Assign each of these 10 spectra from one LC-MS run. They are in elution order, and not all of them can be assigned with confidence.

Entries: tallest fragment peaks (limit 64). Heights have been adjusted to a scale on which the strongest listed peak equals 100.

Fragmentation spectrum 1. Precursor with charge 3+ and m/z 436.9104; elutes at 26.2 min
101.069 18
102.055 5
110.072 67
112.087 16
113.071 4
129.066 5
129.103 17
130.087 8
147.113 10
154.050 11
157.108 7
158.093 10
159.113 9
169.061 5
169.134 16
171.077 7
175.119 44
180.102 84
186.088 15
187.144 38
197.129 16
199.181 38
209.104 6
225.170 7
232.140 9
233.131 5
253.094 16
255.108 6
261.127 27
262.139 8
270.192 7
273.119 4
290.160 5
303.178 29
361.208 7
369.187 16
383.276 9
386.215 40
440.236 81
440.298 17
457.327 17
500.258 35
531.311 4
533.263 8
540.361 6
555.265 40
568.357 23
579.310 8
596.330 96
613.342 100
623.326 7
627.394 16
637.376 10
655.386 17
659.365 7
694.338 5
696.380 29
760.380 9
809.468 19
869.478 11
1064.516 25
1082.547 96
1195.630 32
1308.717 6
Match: IIGQSVDHAGRR
ID confidence: good
Alternatives: n/a
Calculated monoisotopic mass: 1307.7058 Da; Precursor mass error: +2.7 ppm; Bonds covered: 4 of 11; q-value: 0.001; From protein: Glycine dehydrogenase subunit 1 (gcvP1, S5ZVJ8); Stretches of unproven order: G3-D7, H8-R11
Fragment assignments: 175.12 y1+, 596.33 y5+, 1082.55 y10+, 1195.63 y11+, 157.11 y1-H2O+, 158.09 y1-NH3+, 579.31 y5-NH3+, 290.16 y5-NH3++, 694.34 y6-NH3+, 440.24 y8-H2O++, 1064.52 y10-H2O+, 533.26 y10-NH3++, 199.18 a2+, 1308.72 prec+, 255.11 internal GQS-H2O, 273.12 internal GQS, 101.07 Imm-Q, 110.07 Imm-H, 112.09 Imm-R-NH3

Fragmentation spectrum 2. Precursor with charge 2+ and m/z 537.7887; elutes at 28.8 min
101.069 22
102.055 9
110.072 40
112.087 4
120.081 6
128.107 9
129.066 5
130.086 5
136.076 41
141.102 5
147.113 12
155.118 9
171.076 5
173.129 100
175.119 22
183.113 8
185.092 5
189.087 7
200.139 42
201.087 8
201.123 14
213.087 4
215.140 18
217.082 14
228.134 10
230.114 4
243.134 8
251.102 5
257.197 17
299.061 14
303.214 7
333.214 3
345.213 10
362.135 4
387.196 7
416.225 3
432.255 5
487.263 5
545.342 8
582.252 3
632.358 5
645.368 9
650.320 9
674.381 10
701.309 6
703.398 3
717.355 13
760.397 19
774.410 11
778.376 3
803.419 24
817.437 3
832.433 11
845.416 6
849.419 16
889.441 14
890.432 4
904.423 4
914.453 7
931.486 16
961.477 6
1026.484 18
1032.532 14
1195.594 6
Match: IEEAGIESVK
ID confidence: fair
Alternatives: n/a
Fragment assignments: 147.11 y1+, 333.21 y3+, 632.36 y6+, 703.40 y7+, 832.43 y8+, 961.48 y9+, 243.13 b2+, 130.09 y1-NH3+, 215.14 a2+, 102.06 Imm-E
Looks chimeric with: TVTDYTQEEIERK, charge 3, m/z 537.94; its peaks: 201.12 b2+, 303.21 y2+, 432.26 y3+, 545.34 y4+, 674.38 y5+, 931.49 y7+, 1032.53 y8+, 1195.59 y9+

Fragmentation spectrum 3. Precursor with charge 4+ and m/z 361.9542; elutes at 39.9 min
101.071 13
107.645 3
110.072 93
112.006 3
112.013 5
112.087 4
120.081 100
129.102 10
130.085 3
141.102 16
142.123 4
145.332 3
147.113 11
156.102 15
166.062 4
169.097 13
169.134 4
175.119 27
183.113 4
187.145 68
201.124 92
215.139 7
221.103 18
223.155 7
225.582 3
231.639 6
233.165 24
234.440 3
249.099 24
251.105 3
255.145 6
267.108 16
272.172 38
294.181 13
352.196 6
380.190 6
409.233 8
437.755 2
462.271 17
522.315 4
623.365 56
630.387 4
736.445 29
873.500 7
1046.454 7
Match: DITIEHITIHPR
ID confidence: firm
Alternatives: n/a
Calculated monoisotopic mass: 1443.7834 Da; Precursor mass error: +3.0 ppm; Bonds covered: 7 of 11; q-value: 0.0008; From protein: Lipoprotein (TPE_1772, S6A499); Stretches of unproven order: D1-E5
Fragment assignments: 175.12 y1+, 272.17 y2+, 409.23 y3+, 522.32 y4+, 623.37 y5+, 736.45 y6+, 873.50 y7+, 255.15 y2-NH3+, 201.12 a2+, 187.15 internal IT-CO, 215.14 internal IT, 249.10 internal EH-H2O, 267.11 internal EH, 352.20 internal HIT, 110.07 Imm-H, 112.09 Imm-R-NH3

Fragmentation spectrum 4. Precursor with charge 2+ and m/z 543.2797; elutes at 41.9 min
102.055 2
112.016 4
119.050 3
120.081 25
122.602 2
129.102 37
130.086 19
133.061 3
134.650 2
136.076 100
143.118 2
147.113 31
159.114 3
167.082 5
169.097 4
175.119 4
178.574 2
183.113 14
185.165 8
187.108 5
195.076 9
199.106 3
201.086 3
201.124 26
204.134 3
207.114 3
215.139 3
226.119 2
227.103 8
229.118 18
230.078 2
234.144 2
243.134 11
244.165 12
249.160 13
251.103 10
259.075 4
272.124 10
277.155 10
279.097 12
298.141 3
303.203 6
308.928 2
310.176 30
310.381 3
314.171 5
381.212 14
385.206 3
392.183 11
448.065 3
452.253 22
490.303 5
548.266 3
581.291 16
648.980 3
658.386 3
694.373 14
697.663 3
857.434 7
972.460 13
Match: IDYLEAAYK
ID confidence: firm
Alternatives: n/a
Calculated monoisotopic mass: 1084.5441 Da; Precursor mass error: +0.7 ppm; Bonds covered: 8 of 8; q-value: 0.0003; From protein: Aminopeptidase (TPE_0456, S5ZK53); Stretches of unproven order: none
Fragment assignments: 147.11 y1+, 310.18 y2+, 381.21 y3+, 452.25 y4+, 581.29 y5+, 694.37 y6+, 857.43 y7+, 972.46 y8+, 229.12 b2+, 392.18 b3+, 129.10 y1-H2O+, 130.09 y1-NH3+, 201.12 a2+, 201.09 internal EA, 215.14 internal LE-CO, 243.13 internal LE, 249.16 internal YL-CO, 251.10 internal DY-CO, 272.12 internal EAA, 277.16 internal YL, 279.10 internal DY, 314.17 internal LEA, 385.21 internal LEAA, 102.06 Imm-E, 136.08 Imm-Y

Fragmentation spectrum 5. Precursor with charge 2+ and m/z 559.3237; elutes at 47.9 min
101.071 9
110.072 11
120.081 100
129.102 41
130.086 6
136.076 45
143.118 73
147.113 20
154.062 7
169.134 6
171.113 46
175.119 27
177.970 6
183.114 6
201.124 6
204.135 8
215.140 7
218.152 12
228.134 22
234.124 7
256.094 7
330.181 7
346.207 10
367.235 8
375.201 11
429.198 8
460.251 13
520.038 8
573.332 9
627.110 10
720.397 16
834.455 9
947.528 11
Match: AVLNFLNGAAK
ID confidence: firm
Alternatives: n/a
Calculated monoisotopic mass: 1116.6291 Da; Precursor mass error: +3.3 ppm; Bonds covered: 8 of 10; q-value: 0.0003; From protein: Methyltransferase (TPE_2144, S6A1E9); Stretches of unproven order: A1-V2, G8-A9
Fragment assignments: 147.11 y1+, 218.15 y2+, 346.21 y4+, 460.25 y5+, 573.33 y6+, 720.40 y7+, 834.46 y8+, 947.53 y9+, 171.11 b2+, 129.10 y1-H2O+, 130.09 y1-NH3+, 201.12 y2-NH3+, 143.12 a2+, 228.13 internal LN, 375.20 internal LNF, 120.08 Imm-F

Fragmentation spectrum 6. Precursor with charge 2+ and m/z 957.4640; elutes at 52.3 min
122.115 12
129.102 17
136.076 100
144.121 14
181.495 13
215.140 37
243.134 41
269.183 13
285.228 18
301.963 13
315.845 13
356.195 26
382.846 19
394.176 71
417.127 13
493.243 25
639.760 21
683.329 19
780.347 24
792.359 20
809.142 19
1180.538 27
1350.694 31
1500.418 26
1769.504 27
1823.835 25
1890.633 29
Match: IETGYGLEGTLTDAVC[Carbamidomethyl]SK
ID confidence: good
Alternatives: n/a
Calculated monoisotopic mass: 1912.9088 Da; Precursor mass error: +2.4 ppm; Bonds covered: 5 of 17; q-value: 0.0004; From protein: TPM domain-containing protein (TPE_2492, S6A951); Stretches of unproven order: I1-E2, T3-L7, E8-L11, T12-A14, C16-K18
Fragment assignments: 394.18 y3+, 493.24 y4+, 780.35 y7+, 1180.54 y11+, 243.13 b2+, 129.10 y1-H2O+, 215.14 a2+, 136.08 Imm-Y

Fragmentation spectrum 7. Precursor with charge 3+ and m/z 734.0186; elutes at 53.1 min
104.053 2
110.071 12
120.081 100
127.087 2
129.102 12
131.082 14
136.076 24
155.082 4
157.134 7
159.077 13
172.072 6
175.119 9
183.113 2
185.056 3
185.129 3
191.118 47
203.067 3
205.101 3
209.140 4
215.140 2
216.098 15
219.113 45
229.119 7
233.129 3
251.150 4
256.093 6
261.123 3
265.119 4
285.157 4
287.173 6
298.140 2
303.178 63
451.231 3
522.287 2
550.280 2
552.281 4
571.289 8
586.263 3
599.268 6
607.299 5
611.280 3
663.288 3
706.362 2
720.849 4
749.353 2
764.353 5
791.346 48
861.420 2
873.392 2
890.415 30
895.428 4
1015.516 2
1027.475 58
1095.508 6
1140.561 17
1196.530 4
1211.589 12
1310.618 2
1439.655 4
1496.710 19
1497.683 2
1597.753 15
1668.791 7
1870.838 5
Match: SAGVYENGIIYGDHLYWDK
ID confidence: good
Alternatives: n/a
Calculated monoisotopic mass: 2199.0273 Da; Precursor mass error: +3.0 ppm; Bonds covered: 6 of 18; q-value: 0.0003; From protein: DUF5673 domain-containing protein (TPE_2033, S5ZPF5); Stretches of unproven order: S1-A2, V4-I10, Y11-D13, H14-L15, Y16-D18
Fragment assignments: 611.28 y4+, 861.42 y6+, 1196.53 y9+, 159.08 b2+, 216.10 b3+, 1027.48 b18++, 129.10 y1-H2O+, 706.36 y5-H2O+, 131.08 a2+, 285.16 internal NGI, 110.07 Imm-H, 136.08 Imm-Y
Looks chimeric with: FALDSATGPMALHVGANMDQR, charge 3, m/z 734.69; its peaks: 175.12 y1+, 219.11 b2+, 303.18 y2+, 663.29 y5+, 791.35 y7+, 890.42 y8+, 1140.56 y10+, 1211.59 y11+, 1496.71 y14+, 1597.75 y15+, 1668.79 y16+, 1870.84 y18+

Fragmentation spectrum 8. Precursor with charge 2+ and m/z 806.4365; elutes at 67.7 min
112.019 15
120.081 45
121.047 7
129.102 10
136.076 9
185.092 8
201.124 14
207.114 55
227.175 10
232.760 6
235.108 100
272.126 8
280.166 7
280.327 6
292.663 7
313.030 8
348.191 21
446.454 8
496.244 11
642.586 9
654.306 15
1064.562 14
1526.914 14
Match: SFILSPSLLSADFSK
ID confidence: good
Alternatives: n/a
Calculated monoisotopic mass: 1610.8556 Da; Precursor mass error: +1.8 ppm; Bonds covered: 5 of 14; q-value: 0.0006; From protein: Ribulose-phosphate 3-epimerase (rpe, S5ZZF0); Stretches of unproven order: S1-F2, L4-S5, P6-L9, S10-A11, D12-K15
Fragment assignments: 496.24 y4+, 654.31 y6+, 1064.56 y10+, 235.11 b2+, 348.19 b3+, 129.10 y1-H2O+, 207.11 a2+, 185.09 internal SP, 201.12 internal LS, 227.18 internal IL, 272.13 internal SPS, 120.08 Imm-F

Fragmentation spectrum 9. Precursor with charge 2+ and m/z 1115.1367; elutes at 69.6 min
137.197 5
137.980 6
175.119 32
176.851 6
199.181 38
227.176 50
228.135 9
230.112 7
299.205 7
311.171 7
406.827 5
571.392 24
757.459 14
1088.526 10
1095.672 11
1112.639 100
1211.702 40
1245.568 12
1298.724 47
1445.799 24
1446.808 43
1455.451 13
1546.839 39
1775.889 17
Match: ILLNTQTFSVGNALGEGIIIR
ID confidence: good
Alternatives: n/a
Calculated monoisotopic mass: 2228.2529 Da; Precursor mass error: +2.7 ppm; Bonds covered: 9 of 20; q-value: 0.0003; From protein: Serine protease (TPE_0763, S6A859); Stretches of unproven order: L3-Q6, G11-L14, G15-E16, G17-I20
Fragment assignments: 175.12 y1+, 571.39 y5+, 757.46 y7+, 1112.64 y11+, 1211.70 y12+, 1298.72 y13+, 1445.80 y14+, 1546.84 y15+, 227.18 b2+, 199.18 a2+, 228.14 internal LN, 230.11 internal TQ

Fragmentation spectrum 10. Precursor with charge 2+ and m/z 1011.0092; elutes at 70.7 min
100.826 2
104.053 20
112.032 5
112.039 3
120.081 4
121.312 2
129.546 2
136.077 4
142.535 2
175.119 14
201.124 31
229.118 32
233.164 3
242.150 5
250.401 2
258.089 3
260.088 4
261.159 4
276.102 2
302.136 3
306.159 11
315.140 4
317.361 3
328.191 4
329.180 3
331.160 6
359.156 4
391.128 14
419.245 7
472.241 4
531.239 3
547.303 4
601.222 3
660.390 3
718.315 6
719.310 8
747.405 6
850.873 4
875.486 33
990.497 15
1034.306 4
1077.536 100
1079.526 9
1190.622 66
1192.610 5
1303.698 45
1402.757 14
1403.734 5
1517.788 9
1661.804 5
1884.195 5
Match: DLMGSDVLISDQSLQIMR
ID confidence: firm
Alternatives: n/a
Calculated monoisotopic mass: 2019.9969 Da; Precursor mass error: +3.4 ppm; Bonds covered: 14 of 17; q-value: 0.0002; From protein: Adenylate/guanylate cyclase catalytic (TPE_0017, S5ZR62); Stretches of unproven order: D1-L2, M3-S5
Fragment assignments: 175.12 y1+, 306.16 y2+, 419.25 y3+, 547.30 y4+, 660.39 y5+, 747.41 y6+, 875.49 y7+, 990.50 y8+, 1077.54 y9+, 1190.62 y10+, 1303.70 y11+, 1402.76 y12+, 1517.79 y13+, 229.12 b2+, 718.32 b7+, 601.22 b6-H2O+, 201.12 a2+, 242.15 internal LQ, 258.09 internal MGS-H2O, 260.09 internal GSD, 276.10 internal MGS, 302.14 internal SDV, 329.18 internal QSL, 359.16 internal GSDV, 391.13 internal MGSD, 104.05 Imm-M

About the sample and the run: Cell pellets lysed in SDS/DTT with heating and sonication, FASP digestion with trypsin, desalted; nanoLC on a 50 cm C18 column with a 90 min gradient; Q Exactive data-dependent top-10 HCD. The sample: organism: Treponema pedis; material: cell pellet. enzyme=trypsin. The instrument used was Q Exactive.